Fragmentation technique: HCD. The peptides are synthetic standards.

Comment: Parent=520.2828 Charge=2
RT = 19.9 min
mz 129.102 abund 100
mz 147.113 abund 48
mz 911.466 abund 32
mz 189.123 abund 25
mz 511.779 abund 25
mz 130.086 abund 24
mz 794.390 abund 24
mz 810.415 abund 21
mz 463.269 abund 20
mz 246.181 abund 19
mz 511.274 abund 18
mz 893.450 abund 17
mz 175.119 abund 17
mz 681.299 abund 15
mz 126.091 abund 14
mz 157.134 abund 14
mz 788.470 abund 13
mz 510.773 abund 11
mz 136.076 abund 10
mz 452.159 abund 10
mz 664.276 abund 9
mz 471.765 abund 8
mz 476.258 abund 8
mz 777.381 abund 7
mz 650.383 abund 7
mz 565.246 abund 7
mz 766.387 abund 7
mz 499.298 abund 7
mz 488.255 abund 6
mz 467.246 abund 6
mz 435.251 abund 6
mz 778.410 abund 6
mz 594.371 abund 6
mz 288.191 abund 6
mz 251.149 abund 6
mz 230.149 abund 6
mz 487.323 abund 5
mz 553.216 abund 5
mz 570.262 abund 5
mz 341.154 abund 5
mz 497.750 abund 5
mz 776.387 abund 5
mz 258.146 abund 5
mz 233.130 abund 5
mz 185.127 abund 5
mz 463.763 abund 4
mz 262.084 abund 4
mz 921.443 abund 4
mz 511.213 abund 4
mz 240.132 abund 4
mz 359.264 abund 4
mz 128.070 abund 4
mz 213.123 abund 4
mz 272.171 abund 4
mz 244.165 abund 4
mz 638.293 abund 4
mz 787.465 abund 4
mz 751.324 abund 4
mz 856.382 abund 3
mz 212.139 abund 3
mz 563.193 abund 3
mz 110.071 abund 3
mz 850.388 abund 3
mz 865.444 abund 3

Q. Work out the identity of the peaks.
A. 147.113 is y1 +K | 246.181 is y2 +V | 359.264 is y3 +I | 487.323 is y4 +Q | 244.165 is y4 2+ | 650.383 is y5 +Y | 810.415 is y6 +C[Carbamidomethyl] | 911.466 is y7 +T | 230.149 is b2 +KT | 681.299 is b5 +C[Carbamidomethyl]YQ | 341.154 is b5 2+ | 794.390 is b6 +I | 893.450 is b7 +V | 129.102 is y1-H2O | 130.086 is y1-NH3 | 212.139 is b2-H2O | 213.123 is b2-NH3 | 664.276 is b5-NH3 | 766.387 is a6 | 511.274 is precursor-H2O 2+ | 262.084 is internal-TC[Carbamidomethyl] | 452.159 is internal-C[Carbamidomethyl]YQ | 565.246 is internal-C[Carbamidomethyl]YQI | 136.076 is imm(Y)

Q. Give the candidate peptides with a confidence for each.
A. KTC[Carbamidomethyl]YQIVK 99%

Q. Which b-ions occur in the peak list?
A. b2, b5, b6 and b7.